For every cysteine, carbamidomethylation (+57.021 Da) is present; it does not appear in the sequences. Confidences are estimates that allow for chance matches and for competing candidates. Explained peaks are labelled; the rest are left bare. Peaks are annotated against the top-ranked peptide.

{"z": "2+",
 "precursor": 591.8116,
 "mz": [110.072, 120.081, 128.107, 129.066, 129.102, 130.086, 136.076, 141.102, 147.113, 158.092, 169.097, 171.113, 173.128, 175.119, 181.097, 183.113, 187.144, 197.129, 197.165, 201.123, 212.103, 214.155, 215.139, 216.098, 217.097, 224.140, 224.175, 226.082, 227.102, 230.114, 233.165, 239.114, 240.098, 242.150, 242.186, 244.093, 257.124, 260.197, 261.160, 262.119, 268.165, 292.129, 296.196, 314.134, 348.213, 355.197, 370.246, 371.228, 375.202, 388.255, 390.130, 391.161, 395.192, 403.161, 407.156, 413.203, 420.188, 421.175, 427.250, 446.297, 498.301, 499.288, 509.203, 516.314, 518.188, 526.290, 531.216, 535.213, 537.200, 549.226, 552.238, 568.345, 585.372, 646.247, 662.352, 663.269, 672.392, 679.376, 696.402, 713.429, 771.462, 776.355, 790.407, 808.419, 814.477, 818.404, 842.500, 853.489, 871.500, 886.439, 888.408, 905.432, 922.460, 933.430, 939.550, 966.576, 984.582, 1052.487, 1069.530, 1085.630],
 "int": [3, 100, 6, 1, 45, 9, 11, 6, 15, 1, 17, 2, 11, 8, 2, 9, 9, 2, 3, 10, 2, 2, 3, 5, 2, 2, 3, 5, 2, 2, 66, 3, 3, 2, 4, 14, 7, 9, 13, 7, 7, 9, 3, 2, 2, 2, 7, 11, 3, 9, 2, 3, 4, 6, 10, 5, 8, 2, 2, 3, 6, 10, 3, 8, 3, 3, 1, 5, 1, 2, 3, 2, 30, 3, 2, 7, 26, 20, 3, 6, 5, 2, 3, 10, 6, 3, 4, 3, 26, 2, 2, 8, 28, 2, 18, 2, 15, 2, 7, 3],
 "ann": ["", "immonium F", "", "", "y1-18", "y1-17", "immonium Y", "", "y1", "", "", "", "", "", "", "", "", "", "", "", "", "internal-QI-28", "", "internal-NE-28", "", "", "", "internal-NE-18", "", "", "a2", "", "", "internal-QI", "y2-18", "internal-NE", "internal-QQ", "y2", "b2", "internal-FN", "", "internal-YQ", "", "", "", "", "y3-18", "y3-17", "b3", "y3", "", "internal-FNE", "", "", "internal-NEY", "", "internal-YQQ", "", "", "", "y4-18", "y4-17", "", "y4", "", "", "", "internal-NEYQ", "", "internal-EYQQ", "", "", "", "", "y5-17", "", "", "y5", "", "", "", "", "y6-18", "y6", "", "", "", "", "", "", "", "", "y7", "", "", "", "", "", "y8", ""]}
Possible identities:
1. LFNEYQQIK (confidence 99%)
Error: +0.5 ppm | Share of listed intensity explained: 58% | Bonds covered: 8 of 8 | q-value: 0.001 | Measured neutral mass: 1181.609 Da | Residues the ladder does not order: none

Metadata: Species listed for the study: Spodoptera frugiperda and Trichoplusia ni. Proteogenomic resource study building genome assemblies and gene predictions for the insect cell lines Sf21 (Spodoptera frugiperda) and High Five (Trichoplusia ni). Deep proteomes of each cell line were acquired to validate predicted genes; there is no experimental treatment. The sample: strain: Sf21; material: cells; extract: tryptic peptides, high pH reversed-phase prefractionated; method: MaxQuant Andromeda peak list, HCD FTMS. The peptides come from proteins digested with trypsin. Fragment m/z values are singly charged equivalents where a charge could be assigned, and as recorded otherwise.